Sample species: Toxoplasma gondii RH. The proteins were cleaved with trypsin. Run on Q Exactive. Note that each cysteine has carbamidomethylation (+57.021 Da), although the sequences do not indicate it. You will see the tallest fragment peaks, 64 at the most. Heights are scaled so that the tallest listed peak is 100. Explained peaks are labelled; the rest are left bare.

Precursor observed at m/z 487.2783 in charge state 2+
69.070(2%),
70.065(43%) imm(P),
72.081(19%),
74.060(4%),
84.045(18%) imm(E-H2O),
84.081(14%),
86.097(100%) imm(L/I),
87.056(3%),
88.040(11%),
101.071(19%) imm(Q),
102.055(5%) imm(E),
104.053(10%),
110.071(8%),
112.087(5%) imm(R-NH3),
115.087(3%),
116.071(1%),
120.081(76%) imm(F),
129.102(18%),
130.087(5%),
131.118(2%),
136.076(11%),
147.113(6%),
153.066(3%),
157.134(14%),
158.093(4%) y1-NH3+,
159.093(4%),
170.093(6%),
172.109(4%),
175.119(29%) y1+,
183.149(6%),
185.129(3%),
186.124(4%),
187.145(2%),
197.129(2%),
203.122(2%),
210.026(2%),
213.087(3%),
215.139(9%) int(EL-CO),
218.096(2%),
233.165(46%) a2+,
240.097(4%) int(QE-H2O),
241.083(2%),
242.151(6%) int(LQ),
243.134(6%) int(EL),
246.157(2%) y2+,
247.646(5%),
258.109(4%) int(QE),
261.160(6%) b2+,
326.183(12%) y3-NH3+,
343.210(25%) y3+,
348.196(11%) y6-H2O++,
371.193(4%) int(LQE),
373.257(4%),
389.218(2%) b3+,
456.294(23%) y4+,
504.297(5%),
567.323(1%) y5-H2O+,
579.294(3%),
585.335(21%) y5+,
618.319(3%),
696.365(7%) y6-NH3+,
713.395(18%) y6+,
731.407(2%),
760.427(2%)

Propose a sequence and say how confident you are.
FLQELPAR (confidence 0.99)

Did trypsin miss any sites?
Zero.

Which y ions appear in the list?
y1, y2, y3, y4, y5 and y6.

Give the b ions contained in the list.
b2 and b3.